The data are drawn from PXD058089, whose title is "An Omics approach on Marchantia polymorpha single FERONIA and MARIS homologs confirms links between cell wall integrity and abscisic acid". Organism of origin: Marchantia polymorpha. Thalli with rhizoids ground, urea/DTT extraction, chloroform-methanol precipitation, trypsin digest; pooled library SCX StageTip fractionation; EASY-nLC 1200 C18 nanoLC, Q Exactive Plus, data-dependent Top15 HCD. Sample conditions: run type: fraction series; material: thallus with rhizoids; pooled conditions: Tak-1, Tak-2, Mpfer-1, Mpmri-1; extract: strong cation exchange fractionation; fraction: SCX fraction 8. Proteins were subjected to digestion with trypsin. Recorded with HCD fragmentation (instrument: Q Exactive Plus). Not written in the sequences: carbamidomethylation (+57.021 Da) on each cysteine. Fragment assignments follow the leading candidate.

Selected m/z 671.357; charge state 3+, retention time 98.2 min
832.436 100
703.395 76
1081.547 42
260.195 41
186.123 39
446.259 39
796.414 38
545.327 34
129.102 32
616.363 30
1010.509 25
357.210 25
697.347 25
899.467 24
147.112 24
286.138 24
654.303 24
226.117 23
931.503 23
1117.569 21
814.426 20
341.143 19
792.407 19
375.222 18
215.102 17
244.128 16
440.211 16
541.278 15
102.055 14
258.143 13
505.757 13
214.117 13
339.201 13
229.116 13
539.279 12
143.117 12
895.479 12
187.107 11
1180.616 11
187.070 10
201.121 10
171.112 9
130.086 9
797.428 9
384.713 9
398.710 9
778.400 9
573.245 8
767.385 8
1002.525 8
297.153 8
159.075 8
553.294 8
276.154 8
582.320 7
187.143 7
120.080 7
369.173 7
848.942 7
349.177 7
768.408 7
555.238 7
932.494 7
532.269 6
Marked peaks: 832.44 y8, 703.40 y7, 1081.55 b10, 260.20 y2, 446.26 y4, 796.41 b7, 545.33 y5, 129.10 y1-H2O, 616.36 y6, 1010.51 b9, 357.21 b3, 697.35 b6, 147.11 y1, 286.14 internal VDA, 654.30 internal PQDVVD, 226.12 b2-H2O, 931.50 y9, 1117.57 y11, 814.43 y8-H2O, 341.14 internal PQD, 375.22 y3, 215.10 internal DV, 244.13 b2, 440.21 internal PQDV, 541.28 b10(2+), 102.06 E immonium, 258.14 internal SAV, 505.76 b9(2+), 339.20 b3-H2O, 229.12 internal VE, 539.28 internal PQDVV, 143.12 internal AV-CO, 895.48 b8, 187.11 internal DV-CO, 1180.62 b11, 187.07 internal DA, 201.12 internal VE-CO, 171.11 internal AV, 130.09 y1-NH3, 398.71 b7(2+), 778.40 b7-H2O, 159.08 internal SA, 582.32 b5, 349.18 b6(2+), 532.27 b10-H2O(2+)
Matches:
1. DKLPQDVVDAVESAVADLK (almost certain)
Modifications: none | Formula: C87H146N22O32 | Monoisotopic mass: 2011.0474 Da | Cleavages seen: 16 of 18 | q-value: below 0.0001 | From protein: Uncharacterized protein (AXG93_1962s1700, A0A176WF98)